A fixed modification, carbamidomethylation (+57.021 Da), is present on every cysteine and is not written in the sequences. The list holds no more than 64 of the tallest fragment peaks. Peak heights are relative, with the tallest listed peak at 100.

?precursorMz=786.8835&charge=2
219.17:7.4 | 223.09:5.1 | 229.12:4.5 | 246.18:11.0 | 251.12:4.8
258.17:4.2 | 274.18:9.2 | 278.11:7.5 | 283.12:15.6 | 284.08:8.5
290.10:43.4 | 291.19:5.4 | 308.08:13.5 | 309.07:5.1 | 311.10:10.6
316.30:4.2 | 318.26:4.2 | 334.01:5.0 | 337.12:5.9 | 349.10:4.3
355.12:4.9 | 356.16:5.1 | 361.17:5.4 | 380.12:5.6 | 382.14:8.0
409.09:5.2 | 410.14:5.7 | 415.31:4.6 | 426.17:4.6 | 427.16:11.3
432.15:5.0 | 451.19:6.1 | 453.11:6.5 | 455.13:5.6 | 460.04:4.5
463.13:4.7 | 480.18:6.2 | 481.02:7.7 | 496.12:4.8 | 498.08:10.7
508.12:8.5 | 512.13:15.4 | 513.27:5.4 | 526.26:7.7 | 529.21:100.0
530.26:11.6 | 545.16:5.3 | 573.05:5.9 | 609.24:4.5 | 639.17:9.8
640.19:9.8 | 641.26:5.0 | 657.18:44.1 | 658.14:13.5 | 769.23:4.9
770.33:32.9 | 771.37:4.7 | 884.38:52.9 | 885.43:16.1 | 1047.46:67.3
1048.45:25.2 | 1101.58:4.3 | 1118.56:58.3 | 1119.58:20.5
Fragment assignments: {"y2 +AR": 246.18, "y3 +W": 432.15, "y4 +P": 529.21, "y5 +Q": 657.18, "y6 +I": 770.33, "y7 +N": 884.38, "y8 +Y": 1047.46, "y9 +A": 1118.56, "b3 +GSY": 308.08, "b4 +F": 455.13, "b5 +A": 526.26, "y2-NH3": 229.12, "y4-NH3": 512.13, "y5-H2O": 639.17, "y5-NH3": 640.19, "b3-H2O": 290.10, "b5-H2O": 508.12, "a4": 427.16, "a5": 498.08, "y4-NH3 iso1": 513.27, "y4 iso1": 530.26, "y5-NH3 iso1": 641.26, "y5 iso1": 658.14, "y6 iso1": 771.37, "y7 iso1": 885.43, "y8 iso1": 1048.45, "y9 iso1": 1119.58}
Candidate sequences:
- GSYFAYNIQPWAR, 99%
Modified residues: none | Calculated mass: 1571.7521 Da | Matched intensity: 74% | Bond coverage: 9 of 12 | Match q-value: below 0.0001 | Source protein: SPbeta prophage-derived uncharacterized protein YopH (yopH, O31930) | Protein positions: 148-160 | Order not shown by the fragments: G1-Y3, A12-R13

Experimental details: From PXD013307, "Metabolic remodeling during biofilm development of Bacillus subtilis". Sample species: Bacillus subtilis subsp. subtilis NCIB 3610 = ATCC 6051 = DSM 10. Sample details: strain: NCIB 3610; material: pellicle biofilm cells; time: 28 h. The protease here was trypsin. Fragmentation = HCD. Fragment m/z values are accurate only to about 0.5.